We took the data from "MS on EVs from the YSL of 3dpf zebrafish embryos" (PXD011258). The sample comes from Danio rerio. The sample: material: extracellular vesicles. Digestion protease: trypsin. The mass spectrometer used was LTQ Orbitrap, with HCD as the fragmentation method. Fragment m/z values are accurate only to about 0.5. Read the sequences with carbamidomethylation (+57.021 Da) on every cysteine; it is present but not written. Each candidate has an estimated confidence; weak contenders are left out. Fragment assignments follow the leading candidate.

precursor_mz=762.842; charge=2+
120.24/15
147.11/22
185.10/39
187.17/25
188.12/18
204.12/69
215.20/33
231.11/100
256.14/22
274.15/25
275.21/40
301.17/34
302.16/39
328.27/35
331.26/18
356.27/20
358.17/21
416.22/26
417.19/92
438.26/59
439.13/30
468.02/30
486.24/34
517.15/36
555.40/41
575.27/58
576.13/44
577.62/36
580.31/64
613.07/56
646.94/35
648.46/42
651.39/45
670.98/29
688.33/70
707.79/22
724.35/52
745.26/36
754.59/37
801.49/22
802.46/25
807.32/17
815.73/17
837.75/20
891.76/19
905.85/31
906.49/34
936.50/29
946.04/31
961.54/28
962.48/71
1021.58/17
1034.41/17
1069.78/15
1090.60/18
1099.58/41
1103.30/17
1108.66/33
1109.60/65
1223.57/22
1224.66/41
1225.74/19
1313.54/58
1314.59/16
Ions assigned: y1 at 147.11, y2 at 204.12, y3 at 275.21, y4 at 438.26, y5 at 575.27, y6 at 688.33, y7 at 801.49, y8 at 961.54, y9 at 1108.66, y10 at 1223.57, b2 at 231.11, b3 at 302.16, b4 at 417.19, b6 at 724.35, y2-NH3 at 187.17, y9-H2O at 1090.60, a3 at 274.15, F immonium at 120.24
Putative peptide: DDADFCIIHYAGK, confident
Mods: only the fixed ones
Theoretical neutral mass: 1523.6715 Da
Matched intensity: 35%
Backbone bonds with an ion: 11 of 12
Source protein: Myosin-9a isoform X1 (myh9a, A0A8M2BD16)
Organism: Danio rerio
Neutral mass: 1523.669 Da